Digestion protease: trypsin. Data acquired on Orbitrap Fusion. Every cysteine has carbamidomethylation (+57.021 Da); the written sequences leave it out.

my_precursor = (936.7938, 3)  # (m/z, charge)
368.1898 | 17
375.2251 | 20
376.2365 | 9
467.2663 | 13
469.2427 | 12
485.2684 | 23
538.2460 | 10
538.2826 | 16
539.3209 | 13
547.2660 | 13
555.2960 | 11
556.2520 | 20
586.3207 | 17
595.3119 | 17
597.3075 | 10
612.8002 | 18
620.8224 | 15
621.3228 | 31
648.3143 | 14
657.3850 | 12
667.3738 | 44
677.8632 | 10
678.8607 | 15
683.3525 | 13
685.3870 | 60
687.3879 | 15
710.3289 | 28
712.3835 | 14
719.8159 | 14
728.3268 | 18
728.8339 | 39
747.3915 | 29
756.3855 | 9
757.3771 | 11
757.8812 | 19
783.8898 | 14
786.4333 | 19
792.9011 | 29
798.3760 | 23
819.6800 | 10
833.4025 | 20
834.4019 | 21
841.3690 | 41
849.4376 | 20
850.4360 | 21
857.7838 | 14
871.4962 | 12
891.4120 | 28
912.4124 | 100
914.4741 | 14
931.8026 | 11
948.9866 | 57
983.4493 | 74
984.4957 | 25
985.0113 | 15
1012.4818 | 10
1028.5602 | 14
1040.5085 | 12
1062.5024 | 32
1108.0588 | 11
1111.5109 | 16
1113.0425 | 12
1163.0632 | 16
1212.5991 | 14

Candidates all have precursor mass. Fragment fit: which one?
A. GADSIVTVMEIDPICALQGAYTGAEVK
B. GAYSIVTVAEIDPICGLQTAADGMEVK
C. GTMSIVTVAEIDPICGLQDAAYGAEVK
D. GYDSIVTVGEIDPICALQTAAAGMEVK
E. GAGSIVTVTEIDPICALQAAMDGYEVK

Candidate E. Matched b and y ions stand at 1 for A, 1 for B, 1 for C, 2 for D and 19 for E.

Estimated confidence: secure
Fragment matches:
368.1898	b5-H2O
375.2251	y3
467.2663	b6-H2O
485.2684	b6
538.2826	y4
555.2960	internal-PICAL
556.2520	y10(2+)
586.3207	b7
595.3119	y5
612.8002	y11(2+)
648.3143	y12(2+)
667.3738	b8-H2O
683.3525	internal-PICALQ
685.3870	b8
710.3289	y6
719.8159	y13-NH3(2+)
728.3268	y13(2+)
786.4333	b9
833.4025	y15(2+)
841.3690	y7
912.4124	y8
983.4493	y9
1028.5602	b11
1062.5024	y19(2+)
1111.5109	y10